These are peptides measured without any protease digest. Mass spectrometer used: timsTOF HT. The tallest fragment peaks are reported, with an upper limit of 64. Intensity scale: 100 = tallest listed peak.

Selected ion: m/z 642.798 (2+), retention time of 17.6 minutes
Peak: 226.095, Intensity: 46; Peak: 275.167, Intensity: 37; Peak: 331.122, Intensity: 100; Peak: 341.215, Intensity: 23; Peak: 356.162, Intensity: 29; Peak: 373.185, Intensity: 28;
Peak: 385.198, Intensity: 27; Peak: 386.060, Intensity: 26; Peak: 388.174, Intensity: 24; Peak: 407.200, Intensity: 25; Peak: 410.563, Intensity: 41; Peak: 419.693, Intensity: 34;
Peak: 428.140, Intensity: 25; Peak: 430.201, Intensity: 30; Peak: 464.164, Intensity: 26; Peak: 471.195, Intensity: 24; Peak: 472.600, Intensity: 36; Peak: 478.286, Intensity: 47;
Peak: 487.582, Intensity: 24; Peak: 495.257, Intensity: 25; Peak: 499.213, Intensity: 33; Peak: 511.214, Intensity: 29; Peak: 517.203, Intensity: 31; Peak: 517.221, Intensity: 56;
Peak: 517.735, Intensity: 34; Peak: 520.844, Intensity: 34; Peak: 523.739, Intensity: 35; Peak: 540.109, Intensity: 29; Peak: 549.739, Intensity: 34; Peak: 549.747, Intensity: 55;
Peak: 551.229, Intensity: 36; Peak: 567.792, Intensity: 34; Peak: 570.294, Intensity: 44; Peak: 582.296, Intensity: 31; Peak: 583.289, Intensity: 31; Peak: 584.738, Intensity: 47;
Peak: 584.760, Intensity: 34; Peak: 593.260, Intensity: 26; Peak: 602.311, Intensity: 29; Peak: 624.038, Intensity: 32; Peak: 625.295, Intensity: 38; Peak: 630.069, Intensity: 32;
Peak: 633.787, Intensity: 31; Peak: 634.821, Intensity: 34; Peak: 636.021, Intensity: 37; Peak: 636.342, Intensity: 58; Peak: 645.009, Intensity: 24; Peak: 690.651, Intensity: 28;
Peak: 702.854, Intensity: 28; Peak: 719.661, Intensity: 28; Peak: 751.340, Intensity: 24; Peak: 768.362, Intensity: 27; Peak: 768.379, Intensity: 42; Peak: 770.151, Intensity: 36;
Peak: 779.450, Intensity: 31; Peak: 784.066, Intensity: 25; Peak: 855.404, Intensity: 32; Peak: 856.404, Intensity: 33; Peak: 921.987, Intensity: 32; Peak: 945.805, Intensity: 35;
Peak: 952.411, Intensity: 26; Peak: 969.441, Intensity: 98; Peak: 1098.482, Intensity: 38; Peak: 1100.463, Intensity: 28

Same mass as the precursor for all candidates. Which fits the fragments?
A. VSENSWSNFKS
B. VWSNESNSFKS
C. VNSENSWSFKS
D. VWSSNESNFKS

Choice A, VSENSWSNFKS. The counts of b and y ions that match are 10 for A, 3 for B, 3 for C and 5 for D.

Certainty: 99%
Peaks accounted for: 495.257 (y4); 582.296 (y5); 768.362 (y6); 855.404 (y7); 969.441 (y8); 1098.482 (y9); 549.747 (y9++); 593.260 (y10++); 430.201 (b4); 517.221 (b5); 751.340 (y6-NH3); 419.693 (y7-NH3++); 952.411 (y8-NH3); 584.738 (y10-NH3++); 499.213 (b5-H2O); 633.787 (parent-H2O++); 517.203 (int ENSW); 856.404 (y7 isotope)